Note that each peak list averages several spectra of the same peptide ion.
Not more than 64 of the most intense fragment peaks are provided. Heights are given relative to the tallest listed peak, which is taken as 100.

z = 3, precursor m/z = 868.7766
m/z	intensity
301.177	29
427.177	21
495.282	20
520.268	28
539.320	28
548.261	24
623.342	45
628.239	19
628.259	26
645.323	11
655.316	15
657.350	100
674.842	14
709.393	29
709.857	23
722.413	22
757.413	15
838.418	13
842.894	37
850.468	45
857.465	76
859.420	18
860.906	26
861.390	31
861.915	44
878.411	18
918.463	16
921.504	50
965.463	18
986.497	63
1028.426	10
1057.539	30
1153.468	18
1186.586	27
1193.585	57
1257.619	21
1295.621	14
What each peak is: [(301.177, "y3"), (657.350, "y6"), (857.465, "y8"), (986.497, "y9"), (1057.539, "y10"), (1186.586, "y11"), (1257.619, "y12"), (495.282, "b6"), (623.342, "b7"), (722.413, "b8"), (850.468, "b9"), (921.504, "b10"), (520.268, "y10-H2O²⁺"), (427.177, "int(PEAE)")]
Peptide: AAAPALQVQAPEAEAEAETVEQVGPK (confidence 90%)
Residues the ladder does not order: A1-L6, P11-E14, T19-V20, E21-V23, G24-K26

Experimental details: The biological source of the sample is Zea mays. Note that fragmentation was by CID.